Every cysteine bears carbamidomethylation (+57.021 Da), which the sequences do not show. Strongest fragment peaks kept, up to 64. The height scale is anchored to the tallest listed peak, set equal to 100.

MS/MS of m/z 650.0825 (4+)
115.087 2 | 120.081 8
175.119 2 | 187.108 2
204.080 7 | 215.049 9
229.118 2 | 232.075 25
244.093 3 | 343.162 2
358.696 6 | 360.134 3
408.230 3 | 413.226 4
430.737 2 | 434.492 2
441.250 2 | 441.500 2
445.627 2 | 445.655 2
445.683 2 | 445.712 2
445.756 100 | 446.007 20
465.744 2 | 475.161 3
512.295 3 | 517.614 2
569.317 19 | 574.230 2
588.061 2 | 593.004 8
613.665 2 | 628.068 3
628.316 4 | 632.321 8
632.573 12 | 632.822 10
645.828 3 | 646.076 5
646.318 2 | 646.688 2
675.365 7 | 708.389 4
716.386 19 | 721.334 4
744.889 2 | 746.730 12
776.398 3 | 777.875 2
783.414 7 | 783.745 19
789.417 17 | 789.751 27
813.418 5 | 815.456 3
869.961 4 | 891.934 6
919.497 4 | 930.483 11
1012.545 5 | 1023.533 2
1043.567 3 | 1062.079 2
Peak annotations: 175.119 = y1+ +R | 413.226 = y3+ +TH | 512.295 = y4+ +V | 569.317 = y5+ +G | 716.386 = y6+ +F | 358.696 = y6++ | 815.456 = y7+ +V | 408.230 = y7++ | 930.483 = y8+ +D | 465.744 = y8++ | 1043.567 = y9+ +I | 744.889 = y13++ | 813.418 = y14++ +H | 869.961 = y15++ +I | 919.497 = y16++ +V | 1012.545 = y18++ +SV | 675.365 = y18+++ | 1062.079 = y19++ +V | 708.389 = y19+++ | 746.730 = y20+++ +D | 789.417 = y21+++ +Q | 632.321 = y22++++ +C | 232.075 = b2+ +AC | 360.134 = b3+ +Q | 475.161 = b4+ +D | 574.230 = b5+ +V | 721.334 = b13++ | 777.875 = b14++ +I | 891.934 = b16++ +ID | 204.080 = a2+ | 645.828 = prec-NH3++++ | 187.108 = internal VS | 229.118 = internal ID | 244.093 = internal QD | 343.162 = internal QDV | 120.081 = Imm-F | 632.573 = y22++++ M+1 | 632.822 = y22++++ M+2 | 646.076 = prec-NH3++++ M+1 | 789.751 = y21+++ M+1
Call: ACQDVSVVIHTACIIDVFGVTHR 0.99
Modified residues: only the fixed ones
Formula: C112H181N33O34S2
Monoisotopic mass: 2596.2890 Da
Precursor error: +4.6 ppm
Cleavages seen: 18 of 22
Source protein: 3 beta-hydroxysteroid dehydrogenase/Delta 5-->4-isomerase type 2 (HSD3B2, P26439)
Taxon: Homo sapiens

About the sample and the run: The sample was prepared from Homo sapiens. The sample: clinical group: histologically normal; time: adult; material: adrenal gland; extract: SDS-PAGE gel protein fractionation; method: gel fractionation, LTQ Orbitrap Velos; fraction: 11. The proteins underwent trypsin digestion. Fragmented using HCD.